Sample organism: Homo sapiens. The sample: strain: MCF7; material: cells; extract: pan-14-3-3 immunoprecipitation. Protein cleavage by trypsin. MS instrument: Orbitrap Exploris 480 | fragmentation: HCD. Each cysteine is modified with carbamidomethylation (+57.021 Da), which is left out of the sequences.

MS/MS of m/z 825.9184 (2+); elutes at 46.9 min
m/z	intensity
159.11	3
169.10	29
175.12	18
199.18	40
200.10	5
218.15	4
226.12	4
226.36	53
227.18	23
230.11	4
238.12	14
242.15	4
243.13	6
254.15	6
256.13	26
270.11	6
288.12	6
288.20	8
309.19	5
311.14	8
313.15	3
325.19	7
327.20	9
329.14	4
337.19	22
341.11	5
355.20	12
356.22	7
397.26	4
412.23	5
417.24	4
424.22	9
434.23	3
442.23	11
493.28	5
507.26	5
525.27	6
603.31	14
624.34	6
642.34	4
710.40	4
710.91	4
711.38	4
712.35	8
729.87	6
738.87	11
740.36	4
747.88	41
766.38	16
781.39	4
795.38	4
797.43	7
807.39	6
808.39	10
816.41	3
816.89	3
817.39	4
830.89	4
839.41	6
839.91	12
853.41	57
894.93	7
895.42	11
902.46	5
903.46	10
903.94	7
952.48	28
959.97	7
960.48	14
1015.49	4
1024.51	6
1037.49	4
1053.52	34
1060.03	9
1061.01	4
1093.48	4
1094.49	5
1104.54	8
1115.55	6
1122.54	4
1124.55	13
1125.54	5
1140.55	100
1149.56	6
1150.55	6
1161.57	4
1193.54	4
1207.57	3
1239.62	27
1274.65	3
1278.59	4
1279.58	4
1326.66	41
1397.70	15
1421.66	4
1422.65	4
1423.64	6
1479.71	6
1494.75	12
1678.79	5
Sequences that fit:
1. GVPASVSTVSYGELER [99%]
Modifications: none | Molecular formula: C71H115N19O26 | Calculated mass: 1649.8261 Da | Mass error: -2.3 ppm | Explained intensity: 50% | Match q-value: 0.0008 | From protein: Isoform 2 of Myosin-14 (MYH14, Q7Z406-2) | Protein positions: 229-244 | Taxon: Homo sapiens
Peaks accounted for: y1 at 175.12; y3 at 417.24; y5 at 603.31; y6 at 766.38; y7 at 853.41; y8 at 952.48; y9 at 1053.52; y10 at 1140.55; y11 at 1239.62; y12 at 1326.66; y13 at 1397.70; y14 at 1494.75; y14++ at 747.88; b3 at 254.15; b4 at 325.19; y10-H2O at 1122.54; y14-H2O++ at 738.87; b6-H2O at 493.28; int. PA at 169.10; int. PAS-H2O at 238.12; int. EL at 243.13; int. PAS at 256.13; int. VPAS at 355.20; int. PASVS at 442.23